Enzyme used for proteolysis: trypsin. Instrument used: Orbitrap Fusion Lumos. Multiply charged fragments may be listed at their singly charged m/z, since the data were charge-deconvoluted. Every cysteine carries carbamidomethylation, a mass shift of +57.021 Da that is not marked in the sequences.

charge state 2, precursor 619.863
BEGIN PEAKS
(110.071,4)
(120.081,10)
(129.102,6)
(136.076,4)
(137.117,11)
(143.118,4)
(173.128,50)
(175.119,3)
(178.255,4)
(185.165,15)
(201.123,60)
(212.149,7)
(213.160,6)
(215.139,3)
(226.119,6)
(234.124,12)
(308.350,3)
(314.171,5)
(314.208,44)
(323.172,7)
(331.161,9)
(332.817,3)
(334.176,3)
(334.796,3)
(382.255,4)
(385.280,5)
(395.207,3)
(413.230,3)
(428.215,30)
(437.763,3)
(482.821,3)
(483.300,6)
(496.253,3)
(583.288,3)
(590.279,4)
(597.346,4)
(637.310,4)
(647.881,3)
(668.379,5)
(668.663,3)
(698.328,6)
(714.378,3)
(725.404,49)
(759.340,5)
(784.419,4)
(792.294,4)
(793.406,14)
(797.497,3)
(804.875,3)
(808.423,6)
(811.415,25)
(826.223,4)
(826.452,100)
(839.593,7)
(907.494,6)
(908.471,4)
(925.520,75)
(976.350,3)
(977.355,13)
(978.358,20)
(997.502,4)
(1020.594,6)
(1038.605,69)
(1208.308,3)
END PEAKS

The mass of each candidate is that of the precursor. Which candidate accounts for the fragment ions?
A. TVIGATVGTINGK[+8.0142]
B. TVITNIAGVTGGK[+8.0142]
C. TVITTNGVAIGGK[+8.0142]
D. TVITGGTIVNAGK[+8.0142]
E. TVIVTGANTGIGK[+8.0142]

Answer: E
The b and y ion matches total 6 for A, 6 for B, 6 for C, 5 for D and 11 for E.

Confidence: almost certain
Matched peaks: 212.149 -> y2; 382.255 -> y4; 483.300 -> y5; 597.346 -> y6; 668.379 -> y7; 725.404 -> y8; 826.452 -> y9; 925.520 -> y10; 1038.605 -> y11; 201.123 -> b2; 314.208 -> b3; 137.117 -> y1-H2O; 1020.594 -> y11-H2O; 173.128 -> a2; 185.165 -> int(VI-CO); 213.160 -> int(VI)